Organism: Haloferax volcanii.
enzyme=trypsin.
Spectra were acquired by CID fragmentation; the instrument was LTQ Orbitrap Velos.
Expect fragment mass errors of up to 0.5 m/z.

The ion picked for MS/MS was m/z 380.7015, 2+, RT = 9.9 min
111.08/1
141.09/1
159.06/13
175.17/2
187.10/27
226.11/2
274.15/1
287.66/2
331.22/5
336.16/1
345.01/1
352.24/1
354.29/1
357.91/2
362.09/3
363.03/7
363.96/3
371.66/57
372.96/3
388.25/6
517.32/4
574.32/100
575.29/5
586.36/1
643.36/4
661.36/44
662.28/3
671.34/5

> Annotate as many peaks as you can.
159.06: a2
175.17: y1
187.10: b2
226.11: b3-H2O
331.22: y6++
371.66: precursor-H2O++
388.25: y3
517.32: y4
574.32: y5
575.29: y5 iso1
643.36: y6-H2O
661.36: y6
662.28: y6 iso1

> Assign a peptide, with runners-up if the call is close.
VSGENVR
Certainty: 99%

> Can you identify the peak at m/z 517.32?
The peak at m/z 517.32 comes from y4, that is, the last 4 residues (ENVR), charge 1+.

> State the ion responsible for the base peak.
That peak, m/z 574.32, is y5: the last 5 residues (GENVR), charge 1+.